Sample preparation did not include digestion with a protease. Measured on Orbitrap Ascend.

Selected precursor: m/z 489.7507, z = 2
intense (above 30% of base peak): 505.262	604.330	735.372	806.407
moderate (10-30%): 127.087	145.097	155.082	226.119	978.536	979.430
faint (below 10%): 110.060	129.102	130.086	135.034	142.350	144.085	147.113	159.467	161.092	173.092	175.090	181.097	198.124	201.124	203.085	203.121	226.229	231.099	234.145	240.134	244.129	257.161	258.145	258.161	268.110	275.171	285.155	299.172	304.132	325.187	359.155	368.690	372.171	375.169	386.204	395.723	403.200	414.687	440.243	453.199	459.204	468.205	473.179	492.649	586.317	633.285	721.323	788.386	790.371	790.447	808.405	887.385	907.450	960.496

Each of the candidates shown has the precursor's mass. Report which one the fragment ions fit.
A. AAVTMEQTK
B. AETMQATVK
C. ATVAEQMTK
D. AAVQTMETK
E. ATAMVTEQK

E: ATAMVTEQK.

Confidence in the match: 99%
Peaks accounted for:
129.102	y1-H2O
130.086	y1-NH3
145.097	a2
147.113	y1
155.082	b2-H2O
173.092	b2
175.090	internal AM-CO
201.124	internal VT
203.085	internal AM
226.119	b3-H2O
231.099	internal TE
244.129	b3
257.161	y2-H2O
258.145	y2-NH3
275.171	y2
304.132	internal TAM
359.155	internal TEQ
375.169	b4
386.204	y3-H2O
403.200	internal TAMV
505.262	y4
586.317	y5-H2O
604.330	y5
735.372	y6
806.407	y7
907.450	y8